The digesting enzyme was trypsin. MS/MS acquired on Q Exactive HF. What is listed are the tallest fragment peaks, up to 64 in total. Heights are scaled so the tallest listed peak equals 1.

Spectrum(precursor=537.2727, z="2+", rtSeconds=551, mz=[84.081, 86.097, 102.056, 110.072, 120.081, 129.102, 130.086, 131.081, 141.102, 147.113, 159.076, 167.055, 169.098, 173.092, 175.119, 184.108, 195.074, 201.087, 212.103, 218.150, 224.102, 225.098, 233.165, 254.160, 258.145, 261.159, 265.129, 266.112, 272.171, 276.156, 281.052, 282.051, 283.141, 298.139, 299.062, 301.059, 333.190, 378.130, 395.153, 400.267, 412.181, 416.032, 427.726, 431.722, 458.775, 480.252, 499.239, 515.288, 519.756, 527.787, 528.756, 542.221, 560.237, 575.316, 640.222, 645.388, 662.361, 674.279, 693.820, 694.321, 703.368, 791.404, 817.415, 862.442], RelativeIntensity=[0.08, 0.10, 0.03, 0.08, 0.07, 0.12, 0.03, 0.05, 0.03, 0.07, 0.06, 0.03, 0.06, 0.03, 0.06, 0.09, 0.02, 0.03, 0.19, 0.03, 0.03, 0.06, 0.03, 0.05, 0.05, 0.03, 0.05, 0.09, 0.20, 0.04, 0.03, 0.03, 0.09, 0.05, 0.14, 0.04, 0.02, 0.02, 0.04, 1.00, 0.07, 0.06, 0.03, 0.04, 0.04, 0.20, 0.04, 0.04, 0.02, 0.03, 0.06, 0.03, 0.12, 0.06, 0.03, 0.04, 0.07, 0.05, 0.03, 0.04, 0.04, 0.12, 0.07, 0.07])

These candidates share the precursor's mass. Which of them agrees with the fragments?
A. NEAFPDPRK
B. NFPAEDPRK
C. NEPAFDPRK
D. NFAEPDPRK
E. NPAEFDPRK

E, i.e. NPAEFDPRK. Tally of matched b and y ions: 5 for A, 5 for B, 7 for C, 5 for D and 11 for E.

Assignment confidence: almost certain, 99%
Peak annotations:
immonium K-NH3	84.081
immonium E	102.056
immonium F	120.081
y_1-H2O	129.102
y_1-NH3	130.086
int PA-CO	141.102
y_1	147.113
int PA	169.098
int AE-CO	173.092
a_2	184.108
b_2-NH3	195.074
int AE	201.087
b_2	212.103
int PR	254.160
b_3-H2O	265.129
b_3-NH3	266.112
b_3	283.141
int PAE	298.139
b_4-NH3	395.153
y_3	400.267
b_4	412.181
y_7 2+	431.722
y_8 2+	480.252
precursor-NH3 2+	528.756
b_5-NH3	542.221
int PAEFD	560.237
y_5	662.361
b_6	674.279
y_6	791.404
y_7	862.442